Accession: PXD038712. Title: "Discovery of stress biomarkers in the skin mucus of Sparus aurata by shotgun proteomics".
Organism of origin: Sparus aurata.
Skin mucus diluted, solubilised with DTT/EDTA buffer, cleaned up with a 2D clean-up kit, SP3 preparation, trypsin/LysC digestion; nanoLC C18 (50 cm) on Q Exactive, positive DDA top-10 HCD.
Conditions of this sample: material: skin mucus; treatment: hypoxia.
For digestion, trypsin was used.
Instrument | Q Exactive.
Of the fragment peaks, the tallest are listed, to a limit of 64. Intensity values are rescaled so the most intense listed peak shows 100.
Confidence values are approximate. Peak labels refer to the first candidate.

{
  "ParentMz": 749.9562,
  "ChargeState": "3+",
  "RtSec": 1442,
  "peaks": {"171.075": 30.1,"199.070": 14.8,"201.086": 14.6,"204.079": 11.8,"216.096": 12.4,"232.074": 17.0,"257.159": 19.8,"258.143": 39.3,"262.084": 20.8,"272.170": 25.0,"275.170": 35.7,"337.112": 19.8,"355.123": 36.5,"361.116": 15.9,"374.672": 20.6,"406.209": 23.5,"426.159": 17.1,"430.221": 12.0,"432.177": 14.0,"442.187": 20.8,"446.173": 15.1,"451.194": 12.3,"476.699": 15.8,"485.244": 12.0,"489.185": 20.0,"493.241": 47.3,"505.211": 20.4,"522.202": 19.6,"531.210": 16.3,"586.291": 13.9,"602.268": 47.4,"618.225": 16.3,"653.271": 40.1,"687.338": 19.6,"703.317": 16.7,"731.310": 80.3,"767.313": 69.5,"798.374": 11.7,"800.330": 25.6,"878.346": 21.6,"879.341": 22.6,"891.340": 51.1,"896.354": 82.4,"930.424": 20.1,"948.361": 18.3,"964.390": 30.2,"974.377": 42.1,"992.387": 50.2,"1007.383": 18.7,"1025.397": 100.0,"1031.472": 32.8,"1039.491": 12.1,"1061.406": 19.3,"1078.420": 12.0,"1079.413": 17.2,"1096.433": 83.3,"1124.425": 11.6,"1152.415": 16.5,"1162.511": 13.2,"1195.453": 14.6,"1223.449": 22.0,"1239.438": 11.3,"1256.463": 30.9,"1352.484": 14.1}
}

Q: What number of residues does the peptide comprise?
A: 18 residues long.

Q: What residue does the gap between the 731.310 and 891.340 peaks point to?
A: A difference of 160.030 is observed; it matches cysteine (C) with carbamidomethylation, residue mass 160.031.

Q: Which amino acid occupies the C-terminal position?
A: The residue is lysine (K).

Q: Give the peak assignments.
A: y2 275.170; y3 406.209; y4 493.241; y5 653.271; y6 767.313; y7 896.354; y8 1025.397; y9 1096.433; y10 1256.463; b3 430.221; b5 602.268; b6 731.310; b7 891.340; b7^2+ 446.173; b8 992.387; b9 1152.415; b10 1223.449; b11 1352.484; y2-18 257.159; y2-17 258.143; y7-18 878.346; y8-18 1007.383; y9-18 1078.420; y9-17 1079.413; y10-17 1239.438; b8-18 974.377; a6 703.317; a8 964.390; a10 1195.453; precursor^2+ 1124.425; int AE 201.086; int C(cam)A-28 204.079; int C(cam)A 232.074; int C(cam)T 262.084; int C(cam)AE 361.116; int C(cam)RGD 489.185

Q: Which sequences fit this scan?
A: LC(cam)RGDEC(cam)TC(cam)AEENC(cam)SMQK (0.99)
Looks chimeric with: QSSSAYDTGSTMTDQTTSNHK [z=3] - b2 216.096; y4 485.244; y5 586.291; y6 687.338; y8 930.424; y9 1031.472; y10 1162.511